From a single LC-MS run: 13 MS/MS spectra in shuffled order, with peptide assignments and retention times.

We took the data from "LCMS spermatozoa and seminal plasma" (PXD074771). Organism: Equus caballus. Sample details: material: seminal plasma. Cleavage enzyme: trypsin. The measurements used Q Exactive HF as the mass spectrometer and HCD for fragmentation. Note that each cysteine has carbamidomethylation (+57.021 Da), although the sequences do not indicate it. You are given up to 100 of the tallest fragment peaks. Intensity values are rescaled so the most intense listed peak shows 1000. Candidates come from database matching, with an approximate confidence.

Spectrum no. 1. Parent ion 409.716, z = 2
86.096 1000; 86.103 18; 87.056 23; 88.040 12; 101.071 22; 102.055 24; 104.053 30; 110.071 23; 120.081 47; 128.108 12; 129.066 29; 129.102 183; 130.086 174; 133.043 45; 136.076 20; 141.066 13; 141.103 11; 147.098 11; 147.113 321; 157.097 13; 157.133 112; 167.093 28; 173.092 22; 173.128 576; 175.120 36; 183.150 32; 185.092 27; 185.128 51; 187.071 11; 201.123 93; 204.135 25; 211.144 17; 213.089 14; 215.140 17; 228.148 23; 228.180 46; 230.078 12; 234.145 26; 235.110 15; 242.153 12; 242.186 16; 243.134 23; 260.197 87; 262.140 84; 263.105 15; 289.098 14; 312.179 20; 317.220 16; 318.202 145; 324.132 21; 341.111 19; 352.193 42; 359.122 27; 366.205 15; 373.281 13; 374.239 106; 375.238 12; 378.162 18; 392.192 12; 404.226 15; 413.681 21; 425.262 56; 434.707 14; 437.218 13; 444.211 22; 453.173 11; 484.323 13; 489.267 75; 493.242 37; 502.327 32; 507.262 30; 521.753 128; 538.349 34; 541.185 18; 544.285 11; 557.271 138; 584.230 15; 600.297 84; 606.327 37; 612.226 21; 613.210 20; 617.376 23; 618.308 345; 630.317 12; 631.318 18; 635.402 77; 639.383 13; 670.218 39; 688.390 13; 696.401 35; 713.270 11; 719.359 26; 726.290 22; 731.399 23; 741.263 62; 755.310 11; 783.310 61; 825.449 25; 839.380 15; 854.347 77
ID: SLEDGGLK, probability 99%
Fragment ions:
- L/I immonium, 86.096
- D immonium, 88.040
- E immonium, 102.055
- y1-H2O, 129.102
- y1-NH3, 130.086
- y1, 147.113
- a2, 173.128
- b2, 201.123
- internal LE-CO, 215.140
- internal DGG, 230.078
- y2-H2O, 242.186
- internal LE, 243.134
- y2, 260.197
- y3, 317.220
- internal EDGG, 359.122
- y7 2+, 366.205
- y4, 374.239
- y5, 489.267
- y6-H2O, 600.297
- y6, 618.308
- y7, 731.399
Retention time: 18.4 min

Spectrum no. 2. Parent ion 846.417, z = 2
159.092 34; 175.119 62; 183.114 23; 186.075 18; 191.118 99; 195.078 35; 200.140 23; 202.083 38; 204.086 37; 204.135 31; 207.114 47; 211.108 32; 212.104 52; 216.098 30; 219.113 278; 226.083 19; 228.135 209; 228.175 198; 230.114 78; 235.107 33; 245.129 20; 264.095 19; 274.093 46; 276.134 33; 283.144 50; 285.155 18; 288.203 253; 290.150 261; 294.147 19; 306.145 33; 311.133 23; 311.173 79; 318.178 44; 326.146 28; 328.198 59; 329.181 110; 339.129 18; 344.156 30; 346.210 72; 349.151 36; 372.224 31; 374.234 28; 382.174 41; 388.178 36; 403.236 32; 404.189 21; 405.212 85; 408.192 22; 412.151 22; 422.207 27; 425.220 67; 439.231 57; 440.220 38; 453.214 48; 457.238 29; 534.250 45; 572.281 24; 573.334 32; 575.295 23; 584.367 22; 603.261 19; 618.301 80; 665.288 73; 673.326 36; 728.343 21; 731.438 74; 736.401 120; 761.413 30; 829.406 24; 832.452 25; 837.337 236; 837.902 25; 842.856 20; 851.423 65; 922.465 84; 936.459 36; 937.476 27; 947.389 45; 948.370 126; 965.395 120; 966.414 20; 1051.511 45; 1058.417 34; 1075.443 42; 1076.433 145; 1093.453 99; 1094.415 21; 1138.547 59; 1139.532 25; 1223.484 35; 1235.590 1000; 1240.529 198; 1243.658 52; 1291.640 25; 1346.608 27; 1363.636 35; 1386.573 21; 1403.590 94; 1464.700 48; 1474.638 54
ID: LNTQPSEADYAVDIR, probability 99%
Fragment ions:
- y1, 175.119
- a2, 200.140
- b2-NH3, 211.108
- b2, 228.135
- y2, 288.203
- b3-H2O, 311.173
- internal NTQ-H2O, 326.146
- b3, 329.181
- internal NTQ, 344.156
- y3, 403.236
- b4-H2O, 439.231
- b4-NH3, 440.220
- b4, 457.238
- y5, 573.334
- y11 2+, 618.301
- y12-H2O 2+, 673.326
- y6, 736.401
- prec-NH3 2+, 837.902
- y7, 851.423
- y8, 922.465
- y9, 1051.511
- y10, 1138.547
- y11, 1235.590
- y12-NH3, 1346.608
- y12, 1363.636
- y13, 1464.700
Apparently also in the isolation window: FAAYFQQGDMESNGK [z=2] - y2 204.135, b2 219.113, b3 290.150, y3 318.178, y4 405.212, b4 453.214, y5 534.250, b6 728.343, y8 837.337, y9 965.395, y10 1093.453, y11 1240.529, y12 1403.590, y13 1474.638
Retention time: 32.1 min

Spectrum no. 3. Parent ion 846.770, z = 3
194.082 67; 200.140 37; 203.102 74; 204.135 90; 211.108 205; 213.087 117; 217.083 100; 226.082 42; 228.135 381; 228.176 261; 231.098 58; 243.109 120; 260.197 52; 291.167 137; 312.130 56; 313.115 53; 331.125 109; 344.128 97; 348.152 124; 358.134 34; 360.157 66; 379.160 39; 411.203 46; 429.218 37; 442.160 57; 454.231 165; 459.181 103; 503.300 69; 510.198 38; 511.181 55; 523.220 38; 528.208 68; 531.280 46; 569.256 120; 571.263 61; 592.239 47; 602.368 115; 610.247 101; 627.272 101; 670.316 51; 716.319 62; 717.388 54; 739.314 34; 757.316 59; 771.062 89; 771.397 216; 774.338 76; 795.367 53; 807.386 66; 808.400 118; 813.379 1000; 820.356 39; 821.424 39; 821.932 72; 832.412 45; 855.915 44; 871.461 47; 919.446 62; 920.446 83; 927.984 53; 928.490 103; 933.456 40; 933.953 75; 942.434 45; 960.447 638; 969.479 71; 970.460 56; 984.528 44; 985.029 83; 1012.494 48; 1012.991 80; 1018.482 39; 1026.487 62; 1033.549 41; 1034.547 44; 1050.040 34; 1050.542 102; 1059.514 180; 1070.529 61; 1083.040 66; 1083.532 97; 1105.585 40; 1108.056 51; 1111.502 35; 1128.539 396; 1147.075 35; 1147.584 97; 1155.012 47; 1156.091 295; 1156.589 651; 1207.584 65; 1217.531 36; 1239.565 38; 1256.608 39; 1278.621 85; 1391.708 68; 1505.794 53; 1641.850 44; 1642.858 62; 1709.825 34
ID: VQPDMLNVHLLAHTHDDVGWLK, probability 99%
Fragment ions:
- a2, 200.140
- b2-NH3, 211.108
- b2, 228.135
- y2, 260.197
- internal PDM, 344.128
- internal DML, 360.157
- y4, 503.300
- b5, 571.263
- y5, 602.368
- y6, 717.388
- y20 3+, 771.062
- y20 3+ 13C, 771.397
- y14 2+, 821.424
- y14 2+ 13C, 821.932
- y7, 832.412
- y16 2+, 927.984
- y16 2+ 13C, 928.490
- b17-NH3 2+, 960.447
- y8, 969.479
- y17 2+, 984.528
- y17 2+ 13C, 985.029
- y18 2+, 1050.040
- y9, 1070.529
- y20-H2O 2+, 1147.075
- b10, 1147.584
- y20 2+, 1156.091
- y20 2+ 13C, 1156.589
- y10, 1207.584
- y11, 1278.621
- y12, 1391.708
- y14, 1641.850
- y14 13C, 1642.858
Retention time: 37.5 min

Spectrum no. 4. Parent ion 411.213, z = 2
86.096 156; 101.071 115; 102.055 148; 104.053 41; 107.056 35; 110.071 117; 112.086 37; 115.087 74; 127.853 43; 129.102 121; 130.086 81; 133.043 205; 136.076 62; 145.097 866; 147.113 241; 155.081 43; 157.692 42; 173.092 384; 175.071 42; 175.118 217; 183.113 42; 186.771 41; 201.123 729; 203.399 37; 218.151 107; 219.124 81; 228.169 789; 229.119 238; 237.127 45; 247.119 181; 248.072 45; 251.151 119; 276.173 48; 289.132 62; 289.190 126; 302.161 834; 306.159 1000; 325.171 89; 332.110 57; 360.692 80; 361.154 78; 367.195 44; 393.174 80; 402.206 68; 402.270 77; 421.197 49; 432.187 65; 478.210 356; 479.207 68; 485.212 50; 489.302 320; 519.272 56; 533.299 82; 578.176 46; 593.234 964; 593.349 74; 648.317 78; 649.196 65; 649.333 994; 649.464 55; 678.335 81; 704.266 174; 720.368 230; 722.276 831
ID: TACSLAAK, probability 99%
Fragment ions:
- L/I immonium, 86.096
- y1-H2O, 129.102
- y1-NH3, 130.086
- C(cam) immonium, 133.043
- a2, 145.097
- y1, 147.113
- b2-H2O, 155.081
- b2, 173.092
- y2-NH3, 201.123
- y2, 218.151
- y3, 289.190
- y6 2+, 325.171
- y7 2+, 360.692
- internal CSL, 361.154
- prec-H2O 2+, 402.206
- y4, 402.270
- y5, 489.302
- y6, 649.333
- y7, 720.368
Retention time: 9.1 min

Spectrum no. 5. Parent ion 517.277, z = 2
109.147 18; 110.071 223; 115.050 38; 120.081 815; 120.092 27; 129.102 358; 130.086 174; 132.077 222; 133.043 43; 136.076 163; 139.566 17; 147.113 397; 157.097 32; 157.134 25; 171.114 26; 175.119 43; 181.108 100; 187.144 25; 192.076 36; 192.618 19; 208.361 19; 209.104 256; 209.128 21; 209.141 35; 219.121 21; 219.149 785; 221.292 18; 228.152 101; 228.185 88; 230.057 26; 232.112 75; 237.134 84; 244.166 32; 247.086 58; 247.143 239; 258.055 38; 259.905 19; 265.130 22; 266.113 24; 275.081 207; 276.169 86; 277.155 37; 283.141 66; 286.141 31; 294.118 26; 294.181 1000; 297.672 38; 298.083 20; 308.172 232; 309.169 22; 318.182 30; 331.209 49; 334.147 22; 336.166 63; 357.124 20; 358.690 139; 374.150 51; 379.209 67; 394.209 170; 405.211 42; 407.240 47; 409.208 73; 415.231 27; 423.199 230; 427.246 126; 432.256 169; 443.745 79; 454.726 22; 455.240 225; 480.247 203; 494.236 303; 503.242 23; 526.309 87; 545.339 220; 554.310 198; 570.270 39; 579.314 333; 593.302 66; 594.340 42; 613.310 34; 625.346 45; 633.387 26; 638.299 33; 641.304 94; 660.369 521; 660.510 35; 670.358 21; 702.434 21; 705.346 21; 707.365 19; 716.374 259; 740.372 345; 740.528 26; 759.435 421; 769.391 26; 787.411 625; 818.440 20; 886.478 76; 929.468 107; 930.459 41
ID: FVAHVADFK, probability 99%
Fragment ions:
- H immonium, 110.071
- F immonium, 120.081
- y1-H2O, 129.102
- y1-NH3, 130.086
- y1, 147.113
- internal VA, 171.114
- internal AH-CO, 181.108
- internal AH, 209.104
- internal HV-CO, 209.141
- b4-H2O 2+, 219.121
- a2, 219.149
- y4-NH3 2+, 232.112
- internal HV, 237.134
- b2, 247.143
- y2-H2O, 276.169
- y2-NH3, 277.155
- internal VAD, 286.141
- y2, 294.181
- internal VAH, 308.172
- b3, 318.182
- y6 2+, 358.690
- internal AHVA, 379.209
- y7 2+, 394.209
- internal VAHV, 407.240
- y3, 409.208
- internal HVAD, 423.199
- a4, 427.246
- y8 2+, 443.745
- b4, 455.240
- y4, 480.247
- b5, 554.310
- y5, 579.314
- b6, 625.346
- y6, 716.374
- b7, 740.372
- y7, 787.411
- y8, 886.478
Retention time: 22.7 min

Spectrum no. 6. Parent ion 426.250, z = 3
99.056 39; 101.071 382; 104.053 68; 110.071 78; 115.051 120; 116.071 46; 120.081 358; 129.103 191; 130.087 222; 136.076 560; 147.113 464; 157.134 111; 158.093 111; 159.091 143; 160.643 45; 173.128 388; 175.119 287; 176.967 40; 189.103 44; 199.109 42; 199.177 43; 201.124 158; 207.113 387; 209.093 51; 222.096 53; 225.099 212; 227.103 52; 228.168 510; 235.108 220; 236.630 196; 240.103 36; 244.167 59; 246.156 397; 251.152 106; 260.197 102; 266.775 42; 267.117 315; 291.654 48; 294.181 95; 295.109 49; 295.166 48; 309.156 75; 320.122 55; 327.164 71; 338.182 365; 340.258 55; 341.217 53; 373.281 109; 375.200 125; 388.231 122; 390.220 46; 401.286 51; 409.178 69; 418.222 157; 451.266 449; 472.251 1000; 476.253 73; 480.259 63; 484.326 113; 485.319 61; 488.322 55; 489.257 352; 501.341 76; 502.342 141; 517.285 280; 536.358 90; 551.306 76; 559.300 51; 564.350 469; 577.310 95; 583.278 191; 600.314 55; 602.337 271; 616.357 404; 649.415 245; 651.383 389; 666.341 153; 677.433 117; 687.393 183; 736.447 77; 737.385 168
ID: SHLLLLQPEAR, probability 99%
Fragment ions:
- Q immonium, 101.071
- H immonium, 110.071
- y1-NH3, 158.093
- y1, 175.119
- b2, 225.099
- y4 2+, 236.630
- y2, 246.156
- y5-H2O 2+, 291.654
- b3, 338.182
- internal LLL, 340.258
- y3, 375.200
- b4, 451.266
- y4, 472.251
- a5, 536.358
- b5, 564.350
- y5-NH3, 583.278
- y5, 600.314
- b6, 677.433
Retention time: 28.4 min

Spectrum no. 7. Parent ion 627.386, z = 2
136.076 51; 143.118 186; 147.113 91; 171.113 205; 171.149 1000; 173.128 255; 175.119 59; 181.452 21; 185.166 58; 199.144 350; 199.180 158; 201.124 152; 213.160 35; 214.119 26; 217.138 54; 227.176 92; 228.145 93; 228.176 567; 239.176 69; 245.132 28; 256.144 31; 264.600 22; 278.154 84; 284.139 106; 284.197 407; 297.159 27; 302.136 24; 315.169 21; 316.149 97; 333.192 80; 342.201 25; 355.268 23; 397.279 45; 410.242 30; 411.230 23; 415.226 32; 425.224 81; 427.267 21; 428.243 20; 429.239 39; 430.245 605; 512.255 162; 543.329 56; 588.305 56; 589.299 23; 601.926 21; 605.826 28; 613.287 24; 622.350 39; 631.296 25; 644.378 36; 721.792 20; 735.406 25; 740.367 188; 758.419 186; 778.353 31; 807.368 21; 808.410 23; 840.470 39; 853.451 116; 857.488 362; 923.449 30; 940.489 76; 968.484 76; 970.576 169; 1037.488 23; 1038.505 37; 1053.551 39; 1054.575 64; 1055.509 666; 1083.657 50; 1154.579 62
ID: GLLIVNTLPWK, probability 99%
Fragment ions:
- a2, 143.118
- y1, 147.113
- b2, 171.113
- b3, 284.197
- y2, 333.192
- b4, 397.279
- y3, 430.245
- y4, 543.329
- y5, 644.378
- y6, 758.419
- y7, 857.488
- y8, 970.576
- y9, 1083.657
Apparently also in the isolation window: VVSDLIDSFMK [z=2] - b2 199.144, y2 278.154, y3 425.224, y4 512.255, y6 740.367, y7 853.451, y9 1055.509, y10 1154.579
Retention time: 43.1 min

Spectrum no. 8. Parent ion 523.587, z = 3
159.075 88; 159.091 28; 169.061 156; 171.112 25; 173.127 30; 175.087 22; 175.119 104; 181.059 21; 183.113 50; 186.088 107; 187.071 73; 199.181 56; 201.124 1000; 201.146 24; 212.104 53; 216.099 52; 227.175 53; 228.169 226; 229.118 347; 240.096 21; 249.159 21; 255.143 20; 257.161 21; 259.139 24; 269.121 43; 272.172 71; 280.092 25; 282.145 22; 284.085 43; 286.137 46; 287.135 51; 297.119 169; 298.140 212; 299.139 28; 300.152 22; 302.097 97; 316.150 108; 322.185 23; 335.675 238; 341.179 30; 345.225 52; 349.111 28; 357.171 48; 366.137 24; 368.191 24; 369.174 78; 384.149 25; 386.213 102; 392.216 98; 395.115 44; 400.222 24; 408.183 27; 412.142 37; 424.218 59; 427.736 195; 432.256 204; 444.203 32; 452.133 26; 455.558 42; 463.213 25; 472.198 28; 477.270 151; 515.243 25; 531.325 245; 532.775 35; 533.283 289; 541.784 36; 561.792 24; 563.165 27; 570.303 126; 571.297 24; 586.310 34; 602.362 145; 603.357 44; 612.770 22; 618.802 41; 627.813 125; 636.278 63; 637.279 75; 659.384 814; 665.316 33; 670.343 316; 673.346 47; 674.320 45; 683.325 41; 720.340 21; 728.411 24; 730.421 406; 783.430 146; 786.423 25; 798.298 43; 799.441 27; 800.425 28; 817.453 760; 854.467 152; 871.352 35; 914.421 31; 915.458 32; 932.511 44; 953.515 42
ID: EGQDGEVALHFNPR, probability 99%
Fragment ions:
- a2, 159.075
- b2-H2O, 169.061
- y1, 175.119
- b2, 187.071
- y2-NH3, 255.143
- y2, 272.172
- internal GEV, 286.137
- a3, 287.135
- b3-H2O, 297.119
- internal DGE, 302.097
- internal ALH, 322.185
- y5 2+, 335.675
- y3, 386.213
- y6 2+, 392.216
- b4-H2O, 412.142
- y7 2+, 427.736
- y8 2+, 477.270
- y4, 533.283
- y10-NH3 2+, 561.792
- y10 2+, 570.303
- y11 2+, 627.813
- y5, 670.343
- y12-NH3 2+, 683.325
- y6, 783.430
- y7, 854.467
Apparently also in the isolation window: DLSAGAVSAVR [z=2] - b2 229.118, b3 316.150, y3 345.225, y4 432.256, b6 515.243, y5 531.325, y6 602.362, y7 659.384, y8 730.421, y9 817.453
Retention time: 27.4 min

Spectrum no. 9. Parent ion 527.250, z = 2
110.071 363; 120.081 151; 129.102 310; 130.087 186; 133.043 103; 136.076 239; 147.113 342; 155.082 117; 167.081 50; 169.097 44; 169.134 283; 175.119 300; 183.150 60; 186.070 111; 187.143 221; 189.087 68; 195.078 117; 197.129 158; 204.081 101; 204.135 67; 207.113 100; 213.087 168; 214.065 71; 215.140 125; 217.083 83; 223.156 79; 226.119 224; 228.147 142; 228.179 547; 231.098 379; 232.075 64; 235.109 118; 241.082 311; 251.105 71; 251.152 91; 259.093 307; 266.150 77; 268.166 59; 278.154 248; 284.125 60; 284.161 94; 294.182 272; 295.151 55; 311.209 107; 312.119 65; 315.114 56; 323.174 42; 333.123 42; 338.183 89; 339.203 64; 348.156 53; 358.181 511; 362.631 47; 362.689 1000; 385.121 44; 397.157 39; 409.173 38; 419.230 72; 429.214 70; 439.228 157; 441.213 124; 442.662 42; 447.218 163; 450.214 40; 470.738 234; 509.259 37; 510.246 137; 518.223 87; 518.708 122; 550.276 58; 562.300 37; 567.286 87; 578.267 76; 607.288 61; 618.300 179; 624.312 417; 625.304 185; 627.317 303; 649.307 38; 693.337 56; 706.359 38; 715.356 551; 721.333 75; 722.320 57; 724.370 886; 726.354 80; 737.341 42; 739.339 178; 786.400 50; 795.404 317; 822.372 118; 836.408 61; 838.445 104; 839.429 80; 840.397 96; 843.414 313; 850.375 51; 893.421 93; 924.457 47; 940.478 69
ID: EEAPVSYMK, probability 99%
Fragment ions:
- y1-H2O, 129.102
- y1-NH3, 130.087
- Y immonium, 136.076
- y1, 147.113
- a2, 231.098
- b2-H2O, 241.082
- b2, 259.093
- internal PVS-H2O, 266.150
- y2, 278.154
- internal PVS, 284.161
- b3-H2O, 312.119
- y6 2+, 362.689
- b4-H2O, 409.173
- y3, 441.213
- internal PVSYM, 578.267
- y5, 627.317
- y6-H2O, 706.359
- y6, 724.370
- y7, 795.404
- y8, 924.457
Apparently also in the isolation window: IPGAPPASMGR [z=2] - y1 175.119, b3 268.166, b4 339.203, y4 450.214, y6 618.300, y7 715.356, y9 843.414
Retention time: 22.8 min

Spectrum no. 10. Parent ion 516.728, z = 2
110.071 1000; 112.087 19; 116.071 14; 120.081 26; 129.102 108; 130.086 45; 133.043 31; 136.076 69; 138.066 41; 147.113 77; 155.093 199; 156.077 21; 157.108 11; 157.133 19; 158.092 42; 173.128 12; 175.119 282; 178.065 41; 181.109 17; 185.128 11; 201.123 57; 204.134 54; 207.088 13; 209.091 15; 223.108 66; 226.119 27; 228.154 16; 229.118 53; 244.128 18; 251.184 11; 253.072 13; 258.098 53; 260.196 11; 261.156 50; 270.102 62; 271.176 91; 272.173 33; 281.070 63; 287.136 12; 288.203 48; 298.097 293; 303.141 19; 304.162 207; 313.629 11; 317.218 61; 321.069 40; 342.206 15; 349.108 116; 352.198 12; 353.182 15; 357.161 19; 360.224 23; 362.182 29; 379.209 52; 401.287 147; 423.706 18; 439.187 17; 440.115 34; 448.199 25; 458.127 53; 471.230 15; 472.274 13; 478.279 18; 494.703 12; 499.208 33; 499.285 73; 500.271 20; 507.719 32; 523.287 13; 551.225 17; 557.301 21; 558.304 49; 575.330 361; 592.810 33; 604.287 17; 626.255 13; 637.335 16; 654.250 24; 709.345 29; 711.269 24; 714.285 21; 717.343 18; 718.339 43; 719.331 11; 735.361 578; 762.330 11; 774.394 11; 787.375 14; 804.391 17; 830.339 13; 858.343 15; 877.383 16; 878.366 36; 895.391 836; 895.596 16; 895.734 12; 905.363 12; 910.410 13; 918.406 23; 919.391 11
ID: HCCPVGFR, probability 99%
Fragment ions:
- H immonium, 110.071
- R-NH3 immonium, 112.087
- F immonium, 120.081
- C(cam) immonium, 133.043
- y1-H2O, 157.108
- y1-NH3, 158.092
- y1, 175.119
- a2, 270.102
- b2, 298.097
- internal CC, 321.069
- internal CPV, 357.161
- y3-NH3, 362.182
- y3, 379.209
- b3-H2O, 440.115
- y7 2+, 448.199
- b3, 458.127
- y4, 478.279
- prec-H2O 2+, 507.719
- y5-NH3, 558.304
- y5, 575.330
- a5, 626.255
- b5, 654.250
- b6, 711.269
- y6-NH3, 718.339
- y6, 735.361
- a7, 830.339
- b7, 858.343
- y7-NH3, 878.366
- y7, 895.391
Retention time: 14.7 min

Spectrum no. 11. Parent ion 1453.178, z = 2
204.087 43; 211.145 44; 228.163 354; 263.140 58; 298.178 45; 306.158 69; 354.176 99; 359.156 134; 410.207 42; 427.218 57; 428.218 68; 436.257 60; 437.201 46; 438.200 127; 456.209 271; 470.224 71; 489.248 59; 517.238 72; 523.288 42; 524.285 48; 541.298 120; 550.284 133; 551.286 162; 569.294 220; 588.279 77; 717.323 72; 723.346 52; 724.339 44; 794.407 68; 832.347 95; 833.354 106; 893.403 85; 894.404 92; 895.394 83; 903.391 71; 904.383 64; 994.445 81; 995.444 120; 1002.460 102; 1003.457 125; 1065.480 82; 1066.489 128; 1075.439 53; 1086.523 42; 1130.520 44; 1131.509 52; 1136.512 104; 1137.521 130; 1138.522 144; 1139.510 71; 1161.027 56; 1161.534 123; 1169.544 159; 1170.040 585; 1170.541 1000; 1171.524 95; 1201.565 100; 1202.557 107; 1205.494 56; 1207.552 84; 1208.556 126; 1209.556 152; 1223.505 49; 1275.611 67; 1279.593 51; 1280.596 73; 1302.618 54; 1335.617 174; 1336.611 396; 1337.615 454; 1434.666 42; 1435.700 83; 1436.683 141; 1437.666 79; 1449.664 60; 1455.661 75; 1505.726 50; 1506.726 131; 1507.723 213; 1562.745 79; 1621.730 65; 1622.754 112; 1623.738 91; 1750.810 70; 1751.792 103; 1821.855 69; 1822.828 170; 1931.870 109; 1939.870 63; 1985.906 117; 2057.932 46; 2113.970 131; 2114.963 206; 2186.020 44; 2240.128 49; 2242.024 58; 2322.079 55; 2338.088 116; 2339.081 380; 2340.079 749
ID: VGDSPIPGAGAYAEDAVGAAAATGNGDIMMR, probability 99%
Fragment ions:
- internal SPI, 298.178
- y2, 306.158
- internal PGAGA, 354.176
- b4, 359.156
- a5, 428.218
- internal PIPGA, 436.257
- y3, 437.201
- b5-H2O, 438.200
- b5, 456.209
- internal PGAGAY, 517.238
- a6, 541.298
- y4, 550.284
- b6-H2O, 551.286
- b6, 569.294
- b9, 794.407
- y8, 893.403
- y8 13C, 894.404
- y9, 994.445
- y10, 1065.480
- y11, 1136.512
- y11 13C, 1137.521
- y11 13C2, 1138.522
- y12, 1207.552
- y14, 1335.617
- y16, 1505.726
Retention time: 43.3 min

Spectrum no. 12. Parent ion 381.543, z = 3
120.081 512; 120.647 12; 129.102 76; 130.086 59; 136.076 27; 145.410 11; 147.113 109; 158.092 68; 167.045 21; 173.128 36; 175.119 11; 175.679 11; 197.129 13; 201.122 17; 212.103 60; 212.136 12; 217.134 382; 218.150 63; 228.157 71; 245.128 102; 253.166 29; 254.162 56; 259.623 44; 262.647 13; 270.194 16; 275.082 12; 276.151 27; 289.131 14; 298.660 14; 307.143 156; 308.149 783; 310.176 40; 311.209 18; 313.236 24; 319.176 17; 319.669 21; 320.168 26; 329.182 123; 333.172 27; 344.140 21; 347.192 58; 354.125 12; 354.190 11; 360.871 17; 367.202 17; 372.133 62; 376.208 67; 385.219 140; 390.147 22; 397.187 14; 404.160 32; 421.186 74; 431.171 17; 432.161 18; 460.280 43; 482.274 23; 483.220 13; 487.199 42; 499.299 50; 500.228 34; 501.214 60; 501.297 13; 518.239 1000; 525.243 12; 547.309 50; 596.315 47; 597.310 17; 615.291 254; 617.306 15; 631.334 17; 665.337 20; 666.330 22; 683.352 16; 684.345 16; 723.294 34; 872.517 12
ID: IRDPNSLEAK, probability 99%
Fragment ions:
- y1-H2O, 129.102
- y1-NH3, 130.086
- y1, 147.113
- y2-NH3, 201.122
- y2, 218.150
- b2-NH3, 253.166
- b2, 270.194
- b5 2+, 298.660
- y3-H2O, 329.182
- b6-H2O 2+, 333.172
- y3, 347.192
- b3, 385.219
- y4, 460.280
- b4, 482.274
- y5, 547.309
- b5, 596.315
- b6-H2O, 665.337
- b6, 683.352
Retention time: 14.5 min

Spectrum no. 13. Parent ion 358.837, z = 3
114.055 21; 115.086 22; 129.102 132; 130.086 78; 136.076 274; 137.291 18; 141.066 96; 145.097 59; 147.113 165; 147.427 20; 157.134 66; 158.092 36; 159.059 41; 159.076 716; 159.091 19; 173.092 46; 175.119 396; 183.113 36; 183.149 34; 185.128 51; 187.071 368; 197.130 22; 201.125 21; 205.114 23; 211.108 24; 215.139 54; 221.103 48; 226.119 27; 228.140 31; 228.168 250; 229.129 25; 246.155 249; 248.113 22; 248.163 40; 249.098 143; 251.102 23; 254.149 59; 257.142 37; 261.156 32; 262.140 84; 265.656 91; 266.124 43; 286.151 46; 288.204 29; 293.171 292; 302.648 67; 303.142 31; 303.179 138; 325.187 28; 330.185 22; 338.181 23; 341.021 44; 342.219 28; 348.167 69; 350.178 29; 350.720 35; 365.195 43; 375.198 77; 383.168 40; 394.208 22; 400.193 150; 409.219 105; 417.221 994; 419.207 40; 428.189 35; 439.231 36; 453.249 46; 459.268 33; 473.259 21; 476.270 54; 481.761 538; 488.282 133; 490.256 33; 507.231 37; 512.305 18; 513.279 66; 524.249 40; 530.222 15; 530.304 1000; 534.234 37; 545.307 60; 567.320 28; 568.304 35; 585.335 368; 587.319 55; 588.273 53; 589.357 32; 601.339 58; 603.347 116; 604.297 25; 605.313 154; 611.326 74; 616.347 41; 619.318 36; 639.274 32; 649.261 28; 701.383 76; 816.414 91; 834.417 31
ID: QHVADDYAR, probability 99%
Fragment ions:
- Y immonium, 136.076
- y1-NH3, 158.092
- y1, 175.119
- y3 2+, 205.114
- y2-NH3, 229.129
- y2, 246.155
- b2-H2O, 248.113
- b2-NH3, 249.098
- b2, 266.124
- b3-NH3, 348.167
- b3, 365.195
- y3, 409.219
- b4-NH3, 419.207
- y4, 524.249
- b5-NH3, 534.234
- y5, 639.274
- b6-NH3, 649.261
Retention time: 9.5 min